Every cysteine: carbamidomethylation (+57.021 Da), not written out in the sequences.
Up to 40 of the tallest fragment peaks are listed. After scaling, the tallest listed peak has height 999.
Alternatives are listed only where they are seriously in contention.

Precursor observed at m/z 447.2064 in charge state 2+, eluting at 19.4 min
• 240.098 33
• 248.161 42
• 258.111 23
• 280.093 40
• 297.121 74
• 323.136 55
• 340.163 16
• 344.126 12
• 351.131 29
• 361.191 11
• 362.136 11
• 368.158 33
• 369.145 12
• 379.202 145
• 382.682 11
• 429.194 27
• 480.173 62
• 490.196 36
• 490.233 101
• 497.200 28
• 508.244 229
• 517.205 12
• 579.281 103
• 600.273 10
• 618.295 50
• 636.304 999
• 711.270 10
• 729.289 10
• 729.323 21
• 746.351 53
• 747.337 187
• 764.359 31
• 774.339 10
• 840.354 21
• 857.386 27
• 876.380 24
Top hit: EQGAEMTK
Confidence in the match: 0.99
Calculated monoisotopic mass: 892.3960 Da
Mass error: +2.5 ppm
Explained intensity: 85%
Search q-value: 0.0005
Protein: Internal (Core) protein (A0A6M4B765)
Stretches of unproven order: T7-K8
Peak labels:
• 240.098 33 <b2-H2O>
• 248.161 42 <y2>
• 258.111 23 <b2>
• 280.093 40 <unknown>
• 297.121 74 <b3-H2O>
• 323.136 55 <unknown>
• 340.163 16 <unknown>
• 344.126 12 <int. EMT-H2O>
• 351.131 29 <unknown>
• 361.191 11 <y3-H2O>
• 362.136 11 <int. EMT>
• 368.158 33 <b4-H2O>
• 369.145 12 <b4-NH3>
• 379.202 145 <y3>
• 382.682 11 <y7^2+>
• 429.194 27 <unknown>
• 480.173 62 <unknown>
• 490.196 36 <unknown>
• 490.233 101 <y4-H2O>
• 497.200 28 <b5-H2O>
• 508.244 229 <y4>
• 517.205 12 <unknown>
• 579.281 103 <y5>
• 600.273 10 <unknown>
• 618.295 50 <y6-H2O>
• 636.304 999 <y6>
• 711.270 10 <unknown>
• 729.289 10 <b7-H2O>
• 729.323 21 <unknown>
• 746.351 53 <y7-H2O>
• 747.337 187 <y7-NH3>
• 764.359 31 <y7>
• 774.339 10 <unknown>
• 840.354 21 <unknown>
• 857.386 27 <unknown>
• 876.380 24 <unknown>

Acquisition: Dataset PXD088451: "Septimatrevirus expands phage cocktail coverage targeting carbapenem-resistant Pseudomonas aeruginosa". Proteins extracted in SDT buffer at 95°C, FASP digestion with trypsin, peptides extracted with formic acid/acetonitrile into PEG-preloaded vials; nanoLC (RSLC, 2-column, 108 min) DDA on timsTOF HT. Protease used: trypsin. Analysis was carried out on timsTOF HT.